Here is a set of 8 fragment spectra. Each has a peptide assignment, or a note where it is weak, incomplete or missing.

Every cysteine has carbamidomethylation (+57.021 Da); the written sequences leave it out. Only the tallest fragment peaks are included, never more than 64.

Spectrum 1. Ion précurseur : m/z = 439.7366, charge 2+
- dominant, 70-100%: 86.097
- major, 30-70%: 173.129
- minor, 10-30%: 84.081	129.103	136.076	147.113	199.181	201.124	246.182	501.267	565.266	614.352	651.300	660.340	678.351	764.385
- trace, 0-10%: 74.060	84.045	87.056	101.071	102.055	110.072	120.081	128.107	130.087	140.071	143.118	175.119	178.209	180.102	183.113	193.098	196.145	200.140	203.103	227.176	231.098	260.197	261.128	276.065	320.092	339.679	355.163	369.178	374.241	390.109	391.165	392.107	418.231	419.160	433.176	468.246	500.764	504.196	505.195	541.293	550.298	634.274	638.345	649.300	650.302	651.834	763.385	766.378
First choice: SIIM[Oxidation]GDVK [0.99]
Modified residues: oxidation on M4 | Monoisotopic mass: 877.4579 Da
Fragment assignments: 84.081 (immonium K-NH3), 86.097 (immonium L/I), 129.103 (y(1)-H2O), 130.087 (y(1)-NH3), 147.113 (y(1)), 173.129 (a(2)), 183.113 (b(2)-H2O), 199.181 (internal II-CO), 201.124 (b(2)), 227.176 (internal II), 246.182 (y(2)), 261.128 (internal IM[Oxidation]), 320.092 (internal M[Oxidation]GD), 339.679 (y(6)(2+)), 418.231 (y(4)), 419.160 (internal M[Oxidation]GDV), 433.176 (internal IM[Oxidation]GD), 501.267 (y(5)-CH4SO), 565.266 (y(5)), 614.352 (y(6)-CH4SO), 660.340 (y(6)-H2O), 678.351 (y(6))

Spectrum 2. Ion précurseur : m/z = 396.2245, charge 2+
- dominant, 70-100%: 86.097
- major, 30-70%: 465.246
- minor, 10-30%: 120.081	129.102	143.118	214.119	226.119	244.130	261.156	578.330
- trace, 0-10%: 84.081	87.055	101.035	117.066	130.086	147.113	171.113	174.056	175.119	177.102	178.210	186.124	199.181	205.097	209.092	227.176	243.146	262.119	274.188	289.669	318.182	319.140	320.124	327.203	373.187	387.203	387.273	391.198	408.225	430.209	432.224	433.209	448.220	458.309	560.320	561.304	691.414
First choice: [Acetyl]-GLLGFNK at M+1 [0.90]
Modified residues: acetylation on the N-terminus | Monoisotopic mass: 789.4385 Da
Fragment assignments: 84.081 (immonium K-NH3), 86.097 (immonium L/I), 87.055 (immonium N), 120.081 (immonium F), 129.102 (y(1)-H2O), 130.086 (y(1)-NH3), 143.118 (internal LG-CO), 147.113 (y(1)), 171.113 (internal LG), 177.102 (internal GF-CO), 199.181 (internal LL-CO), 205.097 (internal GF), 227.176 (internal LL), 243.146 (y(2)-H2O), 244.130 (y(2)-NH3), 261.156 (y(2)), 262.119 (internal FN), 289.669 (y(5)(2+)), 318.182 (internal LGF), 319.140 (internal GFN), 391.198 (y(3)-NH3), 408.225 (y(3)), 432.224 (internal LGFN), 448.220 (y(4)-NH3), 465.246 (y(4)), 561.304 (y(5)-NH3), 578.330 (y(5)), 691.414 (y(6))

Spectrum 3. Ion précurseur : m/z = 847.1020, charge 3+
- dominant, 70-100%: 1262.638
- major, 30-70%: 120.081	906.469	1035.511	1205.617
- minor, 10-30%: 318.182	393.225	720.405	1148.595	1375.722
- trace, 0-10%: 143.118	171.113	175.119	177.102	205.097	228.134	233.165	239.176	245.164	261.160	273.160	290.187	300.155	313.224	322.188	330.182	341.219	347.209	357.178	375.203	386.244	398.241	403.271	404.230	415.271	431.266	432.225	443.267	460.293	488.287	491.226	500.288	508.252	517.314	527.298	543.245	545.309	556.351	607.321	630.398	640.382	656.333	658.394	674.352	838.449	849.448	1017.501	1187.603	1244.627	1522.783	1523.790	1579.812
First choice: not identified

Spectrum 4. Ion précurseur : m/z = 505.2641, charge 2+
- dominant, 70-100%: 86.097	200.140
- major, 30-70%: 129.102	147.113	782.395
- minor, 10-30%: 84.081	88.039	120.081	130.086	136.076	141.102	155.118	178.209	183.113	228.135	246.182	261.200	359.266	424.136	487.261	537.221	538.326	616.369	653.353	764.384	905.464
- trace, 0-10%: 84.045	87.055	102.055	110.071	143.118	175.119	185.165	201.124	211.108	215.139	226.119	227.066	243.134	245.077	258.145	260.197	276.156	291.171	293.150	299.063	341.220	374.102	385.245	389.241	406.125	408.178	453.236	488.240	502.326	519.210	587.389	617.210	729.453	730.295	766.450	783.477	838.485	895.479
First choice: none found

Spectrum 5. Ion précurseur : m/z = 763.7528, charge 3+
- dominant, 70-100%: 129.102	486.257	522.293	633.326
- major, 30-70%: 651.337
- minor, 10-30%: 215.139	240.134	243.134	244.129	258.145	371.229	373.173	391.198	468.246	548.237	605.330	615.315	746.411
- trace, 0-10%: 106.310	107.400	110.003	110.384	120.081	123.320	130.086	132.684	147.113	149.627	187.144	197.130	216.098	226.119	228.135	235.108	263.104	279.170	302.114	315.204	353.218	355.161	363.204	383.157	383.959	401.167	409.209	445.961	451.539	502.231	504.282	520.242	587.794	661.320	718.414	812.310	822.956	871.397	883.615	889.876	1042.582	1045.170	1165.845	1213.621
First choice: unidentified

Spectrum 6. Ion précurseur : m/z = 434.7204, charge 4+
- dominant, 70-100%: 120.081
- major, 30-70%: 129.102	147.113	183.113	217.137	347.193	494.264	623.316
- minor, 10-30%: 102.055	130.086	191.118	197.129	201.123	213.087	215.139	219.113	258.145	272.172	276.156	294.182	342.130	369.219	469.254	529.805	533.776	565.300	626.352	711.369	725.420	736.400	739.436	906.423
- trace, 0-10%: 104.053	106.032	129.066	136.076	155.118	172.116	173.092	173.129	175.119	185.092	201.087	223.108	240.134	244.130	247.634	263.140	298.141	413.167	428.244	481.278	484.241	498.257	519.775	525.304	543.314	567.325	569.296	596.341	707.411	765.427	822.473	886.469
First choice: no reliable match

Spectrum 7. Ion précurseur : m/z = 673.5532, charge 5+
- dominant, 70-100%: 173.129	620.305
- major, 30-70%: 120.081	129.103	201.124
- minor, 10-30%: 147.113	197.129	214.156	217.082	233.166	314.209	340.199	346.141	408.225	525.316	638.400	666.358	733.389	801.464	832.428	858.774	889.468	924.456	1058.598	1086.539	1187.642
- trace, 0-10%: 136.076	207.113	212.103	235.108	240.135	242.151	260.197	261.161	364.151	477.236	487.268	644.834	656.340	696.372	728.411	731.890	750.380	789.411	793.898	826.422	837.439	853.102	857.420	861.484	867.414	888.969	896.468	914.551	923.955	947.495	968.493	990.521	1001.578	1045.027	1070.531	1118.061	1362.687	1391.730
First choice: SLLFSELPNKFQIIM[Oxidation]SHGDSIEKIPDNFK [0.99]
Modified residues: oxidation on M15 | Monoisotopic mass: 3362.7221 Da
Fragment assignments: 120.081 (immonium F), 129.103 (y(1)-H2O), 147.113 (y(1)), 173.129 (a(2)), 201.124 (b(2)), 207.113 (internal FS-CO), 212.103 (internal PN), 214.156 (internal QI-CO), 217.082 (internal SE), 233.166 (internal LF-CO), 235.108 (internal FS), 242.151 (internal QI), 261.161 (internal LF), 314.209 (b(3)), 340.199 (internal PNK), 346.141 (internal FSE-H2O), 364.151 (internal FSE), 408.225 (y(3)), 477.236 (internal LFSE), 487.268 (internal PNKF), 620.305 (y(5)), 728.411 (internal PNKFQI), 733.389 (y(6)), 750.380 (y(13)(2+)), 793.898 (y(14)(2+)), 826.422 (y(21)(3+)), 858.774 (y(22)(3+)), 861.484 (y(7)), 867.414 (y(15)(2+)), 896.468 (y(23)(3+)), 923.955 (y(16)(2+)), 924.456 (y(16)(2+) iso1), 968.493 (y(25)(3+)), 990.521 (y(8)), 1118.061 (y(19)(2+)), 1362.687 (y(12))

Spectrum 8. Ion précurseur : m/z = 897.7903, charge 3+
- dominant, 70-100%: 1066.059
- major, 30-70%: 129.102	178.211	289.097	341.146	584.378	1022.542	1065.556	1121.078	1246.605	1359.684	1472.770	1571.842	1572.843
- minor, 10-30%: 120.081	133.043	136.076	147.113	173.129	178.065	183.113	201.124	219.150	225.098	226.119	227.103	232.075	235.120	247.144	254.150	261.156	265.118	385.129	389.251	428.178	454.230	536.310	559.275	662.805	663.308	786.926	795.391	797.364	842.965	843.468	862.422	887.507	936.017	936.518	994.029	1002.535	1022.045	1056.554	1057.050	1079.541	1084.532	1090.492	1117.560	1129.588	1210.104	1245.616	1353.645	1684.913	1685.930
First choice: LSACQSGDSVIVIIEDDGRGLDKNK at M+2 [0.99]
Modified residues: only the fixed ones | Monoisotopic mass: 2688.3389 Da
Fragment assignments: 129.102 (y(1)-H2O), 133.043 (immonium C(cam)), 147.113 (y(1)), 173.129 (a(2)), 183.113 (b(2)-H2O), 201.124 (b(2)), 232.075 (internal AC), 254.150 (b(3)-H2O), 261.156 (y(2)), 289.097 (internal CQ), 389.251 (y(3)), 842.965 (y(15)(2+)), 843.468 (y(15)(2+) iso1), 887.507 (y(8)), 936.017 (y(17)(2+)), 936.518 (y(17)(2+) iso1), 1002.535 (y(9)), 1022.045 (y(19)(2+)), 1022.542 (y(19)(2+) iso1), 1056.554 (y(20)-H2O(2+)), 1057.050 (y(20)-NH3(2+)), 1065.556 (y(20)(2+)), 1066.059 (y(20)(2+) iso1), 1084.532 (b(21)-H2O(2+)), 1117.560 (y(10)), 1121.078 (y(21)-NH3(2+)), 1129.588 (y(21)(2+)), 1246.605 (y(11)), 1359.684 (y(12)), 1472.770 (y(13)), 1571.842 (y(14)), 1572.843 (y(14) iso1), 1684.913 (y(15)), 1685.930 (y(15) iso1)

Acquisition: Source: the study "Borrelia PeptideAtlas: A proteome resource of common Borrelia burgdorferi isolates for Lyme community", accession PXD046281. In terms of species, the sample is from Borreliella burgdorferi.